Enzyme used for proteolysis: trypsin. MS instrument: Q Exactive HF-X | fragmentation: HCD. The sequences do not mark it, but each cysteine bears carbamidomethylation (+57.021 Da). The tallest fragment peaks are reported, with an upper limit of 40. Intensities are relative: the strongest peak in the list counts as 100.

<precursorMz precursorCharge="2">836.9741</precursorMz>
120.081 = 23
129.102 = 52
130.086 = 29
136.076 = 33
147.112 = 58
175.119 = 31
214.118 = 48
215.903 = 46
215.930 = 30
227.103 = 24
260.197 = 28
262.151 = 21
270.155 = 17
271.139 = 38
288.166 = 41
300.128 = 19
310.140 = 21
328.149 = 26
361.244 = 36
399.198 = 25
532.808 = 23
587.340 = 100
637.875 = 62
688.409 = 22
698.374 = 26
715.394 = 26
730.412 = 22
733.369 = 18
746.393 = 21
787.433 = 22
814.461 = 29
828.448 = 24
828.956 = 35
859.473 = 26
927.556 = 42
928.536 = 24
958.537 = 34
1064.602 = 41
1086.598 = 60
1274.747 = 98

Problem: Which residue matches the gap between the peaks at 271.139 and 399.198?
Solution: Between the peaks lies a gap of 128.059, matching glutamine (Q), for which the residue mass is 128.059.

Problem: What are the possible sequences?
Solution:
* VNGQPLHLVQPETLK (confident, 99%)

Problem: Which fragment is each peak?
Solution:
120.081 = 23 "unknown"
129.102 = 52 "y1-H2O"
130.086 = 29 "y1-NH3"
136.076 = 33 "unknown"
147.112 = 58 "y1"
175.119 = 31 "unknown"
214.118 = 48 "b2"
215.903 = 46 "unknown"
215.930 = 30 "unknown"
227.103 = 24 "int PE"
260.197 = 28 "y2"
262.151 = 21 "unknown"
270.155 = 17 "unknown"
271.139 = 38 "b3"
288.166 = 41 "unknown"
300.128 = 19 "int NGQ"
310.140 = 21 "int PET-H2O"
328.149 = 26 "int PET"
361.244 = 36 "y3"
399.198 = 25 "b4"
532.808 = 23 "y9(2+)"
587.340 = 100 "y5"
637.875 = 62 "y11(2+)"
688.409 = 22 "int PLHLVQ"
698.374 = 26 "y6-NH3"
715.394 = 26 "y6"
730.412 = 22 "y13(2+)"
733.369 = 18 "unknown"
746.393 = 21 "b7"
787.433 = 22 "y14(2+)"
814.461 = 29 "y7"
828.448 = 24 "precursor-NH3(2+)"
828.956 = 35 "precursor-NH3(2+) M+1"
859.473 = 26 "b8"
927.556 = 42 "y8"
928.536 = 24 "unknown"
958.537 = 34 "b9"
1064.602 = 41 "y9"
1086.598 = 60 "b10"
1274.747 = 98 "y11"

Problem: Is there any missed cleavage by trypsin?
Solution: None present.

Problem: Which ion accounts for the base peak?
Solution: Identity of m/z 587.340: y5 - the last 5 residues (PETLK), charge 1+.